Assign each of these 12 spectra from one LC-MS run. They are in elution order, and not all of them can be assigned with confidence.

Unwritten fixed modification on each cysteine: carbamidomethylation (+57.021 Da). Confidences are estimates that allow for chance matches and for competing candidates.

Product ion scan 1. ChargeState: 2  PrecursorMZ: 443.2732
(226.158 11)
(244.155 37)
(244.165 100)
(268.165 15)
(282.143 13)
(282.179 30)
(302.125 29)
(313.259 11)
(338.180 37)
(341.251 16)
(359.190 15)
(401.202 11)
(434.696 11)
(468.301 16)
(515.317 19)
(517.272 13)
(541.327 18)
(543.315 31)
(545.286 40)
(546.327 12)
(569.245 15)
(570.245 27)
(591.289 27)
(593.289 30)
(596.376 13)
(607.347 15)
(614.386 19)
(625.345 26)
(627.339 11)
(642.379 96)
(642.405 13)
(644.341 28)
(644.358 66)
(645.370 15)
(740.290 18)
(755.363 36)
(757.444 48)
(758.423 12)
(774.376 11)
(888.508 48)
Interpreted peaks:
  244.165 y2
  359.190 y3
  545.286 y5
  644.358 y6
  757.444 y7
  341.251 b3
  642.379 b6
  627.339 y6-NH3
  625.345 b6-NH3
  313.259 a3
  614.386 a6
  401.202 int VSVD
Candidate sequences: {"KIVSVDPK": "confident"}
Formula: C40H72N10O12 | Measured neutral mass: 884.532 Da

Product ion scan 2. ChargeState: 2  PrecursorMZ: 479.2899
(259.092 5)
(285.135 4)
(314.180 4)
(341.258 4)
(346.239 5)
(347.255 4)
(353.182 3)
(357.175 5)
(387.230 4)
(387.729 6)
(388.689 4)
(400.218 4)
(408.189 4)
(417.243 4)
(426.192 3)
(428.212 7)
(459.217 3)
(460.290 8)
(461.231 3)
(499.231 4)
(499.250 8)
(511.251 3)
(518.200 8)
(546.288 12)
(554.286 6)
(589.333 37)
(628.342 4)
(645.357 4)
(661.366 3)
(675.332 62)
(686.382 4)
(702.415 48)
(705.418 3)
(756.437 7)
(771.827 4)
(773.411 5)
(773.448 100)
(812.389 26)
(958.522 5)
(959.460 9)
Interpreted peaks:
  346.239 y3
  460.290 y4
  589.333 y5
  702.415 y6
  773.448 y7
  387.230 y7++
  756.437 y7-NH3
  357.175 int LEN
  428.212 int ALEN
Candidate sequences: {"ALALENAKK": "confident"}
Formula: C42H76N12O13 | Measured neutral mass: 956.565 Da

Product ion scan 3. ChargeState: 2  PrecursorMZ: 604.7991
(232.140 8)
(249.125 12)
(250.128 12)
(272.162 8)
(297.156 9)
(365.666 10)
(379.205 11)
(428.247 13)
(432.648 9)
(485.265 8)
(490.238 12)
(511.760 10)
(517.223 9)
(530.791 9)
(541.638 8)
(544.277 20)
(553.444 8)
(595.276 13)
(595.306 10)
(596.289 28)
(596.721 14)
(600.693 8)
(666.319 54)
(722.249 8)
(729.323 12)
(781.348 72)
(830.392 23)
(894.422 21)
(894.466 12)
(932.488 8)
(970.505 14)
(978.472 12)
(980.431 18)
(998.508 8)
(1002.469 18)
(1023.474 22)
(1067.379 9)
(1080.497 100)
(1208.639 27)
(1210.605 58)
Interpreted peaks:
  232.140 y2
  379.205 y3
  595.276 y5
  666.319 y6
  781.348 y7
  894.422 y8
  1023.474 y9
  1080.497 y10
  428.247 b4
  830.392 b8
  490.238 y4-H2O
  297.156 b3-H2O
  596.289 precursor-NH3++
Candidate sequences: {"KGEIDASEFGR": "confident"}
Formula: C51H81N15O19 | Measured neutral mass: 1207.584 Da

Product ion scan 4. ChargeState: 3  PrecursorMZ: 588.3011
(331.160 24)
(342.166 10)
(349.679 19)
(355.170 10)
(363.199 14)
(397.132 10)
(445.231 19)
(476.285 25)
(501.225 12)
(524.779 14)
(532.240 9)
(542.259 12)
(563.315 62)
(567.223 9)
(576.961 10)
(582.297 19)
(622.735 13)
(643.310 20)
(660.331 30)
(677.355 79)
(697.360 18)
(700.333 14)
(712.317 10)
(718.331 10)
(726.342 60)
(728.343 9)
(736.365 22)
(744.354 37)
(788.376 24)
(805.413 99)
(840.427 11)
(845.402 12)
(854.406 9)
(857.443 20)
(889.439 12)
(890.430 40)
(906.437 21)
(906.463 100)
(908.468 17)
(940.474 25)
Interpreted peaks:
  363.199 y3
  476.285 y4
  563.315 y5
  677.355 y6
  805.413 y7
  906.463 y8
  331.160 b3
  542.259 b5
  643.310 b6
  744.354 b7
  857.443 b8
  660.331 y6-NH3
  788.376 y7-NH3
  889.439 y8-NH3
  445.231 y8-NH3++
  726.342 b7-H2O
  940.474 b9-H2O
  582.297 precursor-H2O+++
Candidate sequences: {"DKSPNTTITQNSLTSR": "confident"}
Formula: C71H123N23O29 | Measured neutral mass: 1761.881 Da

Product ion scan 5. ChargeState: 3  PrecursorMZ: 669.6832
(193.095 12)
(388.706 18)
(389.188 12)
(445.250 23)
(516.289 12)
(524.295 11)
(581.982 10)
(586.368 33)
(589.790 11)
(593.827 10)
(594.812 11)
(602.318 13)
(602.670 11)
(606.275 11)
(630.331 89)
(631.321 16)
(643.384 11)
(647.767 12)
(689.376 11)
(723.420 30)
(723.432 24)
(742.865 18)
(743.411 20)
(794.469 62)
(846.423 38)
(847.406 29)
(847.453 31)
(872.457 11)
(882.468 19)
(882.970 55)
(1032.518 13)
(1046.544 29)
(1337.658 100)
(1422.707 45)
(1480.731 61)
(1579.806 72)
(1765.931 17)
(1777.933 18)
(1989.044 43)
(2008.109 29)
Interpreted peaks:
  445.250 y4
  516.289 y5
  630.331 y6
  743.411 y7
  872.457 y8
  1777.933 y17
  846.423 b8-H2O
  847.406 b8-NH3
  1046.544 b10-H2O
Candidate sequences: {"QTQGQLHALSAELNAAQAR": "fairly confident"}
Formula: C83H139N29O29 | Measured neutral mass: 2006.028 Da
Likely also present: KIAIVGYGSQGHAHALNLR [z=3] - y5 586.368, y6 723.420, y14 1480.731, y15 1579.806

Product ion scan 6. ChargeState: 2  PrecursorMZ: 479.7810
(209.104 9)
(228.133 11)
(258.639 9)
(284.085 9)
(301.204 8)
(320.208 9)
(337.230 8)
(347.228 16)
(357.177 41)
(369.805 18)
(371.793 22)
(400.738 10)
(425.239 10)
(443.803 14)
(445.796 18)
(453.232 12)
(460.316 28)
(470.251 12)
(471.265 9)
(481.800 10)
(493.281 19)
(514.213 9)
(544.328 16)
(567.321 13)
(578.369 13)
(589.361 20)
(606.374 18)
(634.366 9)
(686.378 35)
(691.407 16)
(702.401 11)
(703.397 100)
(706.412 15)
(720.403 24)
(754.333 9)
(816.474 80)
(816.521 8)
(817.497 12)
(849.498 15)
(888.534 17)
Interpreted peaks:
  347.228 y3
  460.316 y4
  589.361 y5
  703.397 y6
  816.474 y7
  686.378 y6-NH3
  471.265 precursor-NH3++
  357.177 int LNE
Candidate sequences: {"AALNELLSK": "confident"}
Formula: C42H75N11O14 | Measured neutral mass: 957.547 Da

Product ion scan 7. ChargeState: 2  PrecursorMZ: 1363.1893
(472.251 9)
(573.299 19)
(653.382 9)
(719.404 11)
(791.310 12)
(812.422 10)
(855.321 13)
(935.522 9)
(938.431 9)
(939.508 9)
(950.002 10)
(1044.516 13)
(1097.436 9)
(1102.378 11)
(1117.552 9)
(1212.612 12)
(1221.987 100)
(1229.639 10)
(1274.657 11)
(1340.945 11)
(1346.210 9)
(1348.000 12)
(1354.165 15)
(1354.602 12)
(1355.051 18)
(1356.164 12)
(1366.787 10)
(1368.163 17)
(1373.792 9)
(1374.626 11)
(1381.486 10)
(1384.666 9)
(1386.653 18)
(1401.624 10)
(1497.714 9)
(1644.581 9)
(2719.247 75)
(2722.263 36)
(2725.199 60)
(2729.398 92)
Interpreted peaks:
  472.251 y4
  573.299 y5
  1044.516 y10
  1212.612 y25++
  935.522 b10-H2O
Candidate sequences: {"LSTPPASVVTSTSPTPSAAPAMTTPAER": "tentative"}
Measured neutral mass: 2724.364 Da

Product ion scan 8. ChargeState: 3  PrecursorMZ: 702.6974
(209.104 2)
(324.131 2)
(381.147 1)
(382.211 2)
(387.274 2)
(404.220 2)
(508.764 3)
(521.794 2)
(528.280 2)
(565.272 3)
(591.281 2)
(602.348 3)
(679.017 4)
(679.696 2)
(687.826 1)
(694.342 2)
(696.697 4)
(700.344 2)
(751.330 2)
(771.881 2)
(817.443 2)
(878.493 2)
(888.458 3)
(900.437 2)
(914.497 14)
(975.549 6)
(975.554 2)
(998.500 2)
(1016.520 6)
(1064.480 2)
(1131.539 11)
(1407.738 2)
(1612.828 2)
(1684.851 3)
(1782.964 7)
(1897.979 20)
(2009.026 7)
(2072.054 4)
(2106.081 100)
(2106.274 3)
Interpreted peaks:
  387.274 y3
  817.443 y7
  914.497 y8
  521.794 y9++
  1612.828 y15
  1782.964 y17
  1897.979 y18
  679.017 y19+++
  209.104 b2
  324.131 b3
  381.147 b4
  565.272 b6
  1064.480 b11
  696.697 precursor-H2O+++
  2106.081 precursor
Candidate sequences: {"AHDGLAAVDVDKPSDLDLVR": "fairly confident"}
Formula: C90H148N26O32 | Measured neutral mass: 2105.070 Da

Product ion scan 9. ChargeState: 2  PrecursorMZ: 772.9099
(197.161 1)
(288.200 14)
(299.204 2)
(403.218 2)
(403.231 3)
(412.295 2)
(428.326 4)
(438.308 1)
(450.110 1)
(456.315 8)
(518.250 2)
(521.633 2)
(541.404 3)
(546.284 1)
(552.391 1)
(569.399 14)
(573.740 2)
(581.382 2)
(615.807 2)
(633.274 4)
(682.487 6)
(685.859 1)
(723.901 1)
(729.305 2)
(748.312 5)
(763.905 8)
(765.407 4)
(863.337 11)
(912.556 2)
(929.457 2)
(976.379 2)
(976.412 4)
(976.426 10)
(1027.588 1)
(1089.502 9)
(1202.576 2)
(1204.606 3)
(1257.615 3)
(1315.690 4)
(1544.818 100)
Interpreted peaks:
  288.200 y2
  403.231 y3
  518.250 y4
  633.274 y5
  748.312 y6
  863.337 y7
  976.426 y8
  1089.502 y9
  1202.576 y10
  1315.690 y11
  456.315 b4
  569.399 b5
  682.487 b6
  912.556 b8
  1257.615 b11
  685.859 b12++
  438.308 b4-H2O
  428.326 a4
  541.404 a5
  763.905 precursor-H2O++
  1544.818 precursor
Candidate sequences: {"KTLLLIDDDDDLR": "confident"}
Formula: C66H113N17O25 | Measured neutral mass: 1543.805 Da

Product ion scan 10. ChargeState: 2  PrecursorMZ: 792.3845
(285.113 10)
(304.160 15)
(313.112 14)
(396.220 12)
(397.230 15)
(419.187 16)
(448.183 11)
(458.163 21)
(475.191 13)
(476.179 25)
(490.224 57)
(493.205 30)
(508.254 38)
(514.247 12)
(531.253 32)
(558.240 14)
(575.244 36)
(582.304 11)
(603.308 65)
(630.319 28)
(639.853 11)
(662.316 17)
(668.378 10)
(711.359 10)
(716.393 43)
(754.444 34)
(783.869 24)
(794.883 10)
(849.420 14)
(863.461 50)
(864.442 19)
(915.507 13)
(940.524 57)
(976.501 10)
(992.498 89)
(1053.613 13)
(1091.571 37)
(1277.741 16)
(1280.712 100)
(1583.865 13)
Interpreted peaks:
  304.160 y2
  419.187 y3
  490.224 y4
  603.308 y5
  716.393 y6
  863.461 y7
  992.498 y8
  1091.571 y9
  493.205 b5
  313.112 b4-NH3
  475.191 b5-H2O
  476.179 b5-NH3
  575.244 b6-NH3
  783.869 precursor-NH3++
Candidate sequences: {"SAGNYVEFILADER": "confident"}
Formula: C70H106N18O24 | Measured neutral mass: 1582.754 Da
Likely also present: TFGPGAIWIPASPAAK [z=2] - b6 531.253, y8 754.444, y9 940.524, y10 1053.613

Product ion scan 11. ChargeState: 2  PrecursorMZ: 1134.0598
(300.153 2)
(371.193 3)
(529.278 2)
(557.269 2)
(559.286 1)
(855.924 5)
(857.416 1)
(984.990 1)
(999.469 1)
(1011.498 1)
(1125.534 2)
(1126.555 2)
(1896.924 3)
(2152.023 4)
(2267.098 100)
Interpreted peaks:
  999.469 y7
  855.924 y15++
  1896.924 y16
  300.153 b3
  371.193 b4
  557.269 b5
  1011.498 b10
  2152.023 b19
  529.278 a5
  1125.534 precursor-NH3++
  2267.098 precursor
Candidate sequences: {"DLAAWPGVNSASVEHQWFRP": "fairly confident"}
Formula: C104H147N29O29 | Measured neutral mass: 2266.105 Da

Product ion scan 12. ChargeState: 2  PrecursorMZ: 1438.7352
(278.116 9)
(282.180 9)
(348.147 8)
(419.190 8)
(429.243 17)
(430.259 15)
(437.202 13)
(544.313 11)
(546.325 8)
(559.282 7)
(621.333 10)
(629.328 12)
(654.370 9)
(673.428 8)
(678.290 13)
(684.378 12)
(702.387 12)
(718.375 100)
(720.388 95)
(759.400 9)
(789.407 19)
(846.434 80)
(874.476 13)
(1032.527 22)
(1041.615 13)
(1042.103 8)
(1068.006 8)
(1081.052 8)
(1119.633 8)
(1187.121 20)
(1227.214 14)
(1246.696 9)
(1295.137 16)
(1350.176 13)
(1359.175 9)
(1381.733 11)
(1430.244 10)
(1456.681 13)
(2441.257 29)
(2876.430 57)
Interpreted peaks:
  437.202 y4
  621.333 y6
  718.375 y7
  789.407 y8
  846.434 y9
  1032.527 y10
  720.388 b7
  874.476 b9
  419.190 y4-H2O
  544.313 b5-H2O
  702.387 b7-H2O
  1430.244 precursor-NH3++
  282.180 int APL
  629.328 int PLAFEA
Candidate sequences: {"VFLTTGTPGPQNGLVQSFWGAPLAFEAA": "fairly confident"}
Formula: C135H198N32O38 | Measured neutral mass: 2875.456 Da

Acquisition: The origin of the sample is Caulobacter vibrioides NA1000. The study examines how Caulobacter vibrioides delivers copper to its aa3-type and cbb3-type cytochrome c oxidases, including the roles of the FixI ATPase, the PccA chaperone, CtaG and the outer membrane receptor TccA. Label-free proteomics compared whole-cell proteomes of wild type and Cu-trafficking or oxidase mutants, and of cells grown aerobically or microaerobically in PYE medium. Experimental condition: strain: NA1000; material: whole cells. Enzyme: trypsin. Mass spectrometer: timsTOF Pro.